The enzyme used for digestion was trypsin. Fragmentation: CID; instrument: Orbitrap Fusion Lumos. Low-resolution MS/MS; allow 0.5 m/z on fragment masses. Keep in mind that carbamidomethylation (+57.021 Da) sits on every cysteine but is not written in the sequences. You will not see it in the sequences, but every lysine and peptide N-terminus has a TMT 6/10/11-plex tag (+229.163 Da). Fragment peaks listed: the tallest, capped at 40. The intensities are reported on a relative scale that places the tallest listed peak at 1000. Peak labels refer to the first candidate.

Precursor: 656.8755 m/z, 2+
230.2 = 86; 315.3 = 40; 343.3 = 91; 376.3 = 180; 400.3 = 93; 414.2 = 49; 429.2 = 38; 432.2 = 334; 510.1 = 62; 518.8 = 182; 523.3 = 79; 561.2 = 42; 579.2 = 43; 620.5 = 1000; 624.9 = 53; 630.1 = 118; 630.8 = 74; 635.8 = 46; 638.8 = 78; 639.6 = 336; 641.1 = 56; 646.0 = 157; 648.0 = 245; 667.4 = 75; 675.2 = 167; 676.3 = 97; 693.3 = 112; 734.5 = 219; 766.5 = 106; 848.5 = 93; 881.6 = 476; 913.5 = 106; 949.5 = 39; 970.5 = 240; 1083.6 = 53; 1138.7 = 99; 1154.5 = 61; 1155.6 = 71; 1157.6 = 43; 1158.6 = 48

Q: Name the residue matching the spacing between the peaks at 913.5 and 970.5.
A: The match is glycine (G): gap 57.0, residue mass 57.0.

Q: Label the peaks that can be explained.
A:
| m/z | ion |
|---|---|
| 315.3 | a1 |
| 343.3 | b1 |
| 400.3 | b2 |
| 414.2 | y3-H2O |
| 432.2 | y3 |
| 648.0 | precursor-H2O++ |
| 667.4 | b5 |
| 766.5 | b6 |
| 881.6 | b7 |
| 913.5 | y8 |
| 970.5 | y9 |
| 1138.7 | b9 |

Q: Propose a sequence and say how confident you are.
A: LGPGLVDQER
Match probability: 0.99

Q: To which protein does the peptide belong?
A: Trinucleotide repeat-containing gene 18 protein (TNRC18, O15417), residues 700 to 709.

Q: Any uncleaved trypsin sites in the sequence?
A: None.

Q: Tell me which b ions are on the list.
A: b1, b2, b5, b6, b7 and b9.

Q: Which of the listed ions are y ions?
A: y3, y8 and y9.